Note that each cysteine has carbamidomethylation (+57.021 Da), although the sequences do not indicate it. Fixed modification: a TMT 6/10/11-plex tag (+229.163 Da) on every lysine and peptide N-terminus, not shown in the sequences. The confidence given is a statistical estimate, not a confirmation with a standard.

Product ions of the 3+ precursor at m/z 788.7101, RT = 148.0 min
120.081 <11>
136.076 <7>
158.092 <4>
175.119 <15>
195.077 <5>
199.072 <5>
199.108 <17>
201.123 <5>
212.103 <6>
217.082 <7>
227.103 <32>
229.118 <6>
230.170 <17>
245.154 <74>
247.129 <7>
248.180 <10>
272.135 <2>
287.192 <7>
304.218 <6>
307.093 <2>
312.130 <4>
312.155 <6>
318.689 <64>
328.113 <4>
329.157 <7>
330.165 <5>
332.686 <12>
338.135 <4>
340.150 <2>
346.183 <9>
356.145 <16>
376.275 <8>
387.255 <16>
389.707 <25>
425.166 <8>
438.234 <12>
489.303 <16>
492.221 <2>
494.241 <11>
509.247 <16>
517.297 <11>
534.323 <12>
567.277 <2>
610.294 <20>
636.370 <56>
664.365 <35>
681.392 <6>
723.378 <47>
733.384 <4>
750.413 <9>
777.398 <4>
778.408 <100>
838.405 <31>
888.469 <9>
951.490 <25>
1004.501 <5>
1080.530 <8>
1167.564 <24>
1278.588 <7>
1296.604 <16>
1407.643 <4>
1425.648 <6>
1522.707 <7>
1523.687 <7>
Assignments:
m/z 175.119: y1 +R
m/z 346.183: y3 +GN
m/z 509.247: y4 +Y
m/z 610.294: y5 +T
m/z 723.378: y6 +L
m/z 838.405: y7 +D
m/z 951.490: y8 +L
m/z 1080.530: y9 +E
m/z 1167.564: y10 +S
m/z 1296.604: y11 +E
m/z 1425.648: y12 +E
m/z 1522.707: y13 +P
m/z 287.192: b1 +G
m/z 158.092: y1-NH3
m/z 272.135: y2-NH3
m/z 329.157: y3-NH3
m/z 492.221: y4-NH3
m/z 1278.588: y11-H2O
m/z 1407.643: y12-H2O
m/z 517.297: b3-CH4SO
m/z 664.365: b4-CH4SO
m/z 778.408: b5-CH4SO
m/z 1004.501: b7-CH4SO
m/z 312.155: int(SEL-H2O)
m/z 330.165: int(SEL)
m/z 338.135: int(PEE-H2O)
m/z 356.145: int(PEE)
m/z 120.081: F immonium
m/z 136.076: Y immonium
m/z 230.170: tag ion
First choice: GM[Oxidation]FFNPEESELDLTYGNR
Confidence: good, 90%
Modifications: oxidation on M2; Molecular formula: C101[13C]4H155N24[15N]O35S; Theoretical neutral mass: 2363.0943 Da; Error: +6.0 ppm; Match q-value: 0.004; From protein: Glucose-6-phosphate 1-dehydrogenase (G6PD, P11413); Location: 410-427; Observed mass: 2363.108 Da; Termini: one end was not made by the enzyme

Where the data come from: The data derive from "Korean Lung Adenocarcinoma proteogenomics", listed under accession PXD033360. This one is from Homo sapiens. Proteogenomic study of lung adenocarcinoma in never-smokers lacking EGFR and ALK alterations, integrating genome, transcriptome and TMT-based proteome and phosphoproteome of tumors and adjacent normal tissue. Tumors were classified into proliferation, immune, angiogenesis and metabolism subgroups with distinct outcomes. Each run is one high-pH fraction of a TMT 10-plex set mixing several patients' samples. Experimental condition: material: lung tissue; clinical group: never-smoker lung adenocarcinoma without EGFR or ALK alteration; extract: tryptic peptides, high-pH reversed-phase fraction, global proteome; fraction: 13. Proteolysis: trypsin. Instrument: Q Exactive (fragmentation by HCD).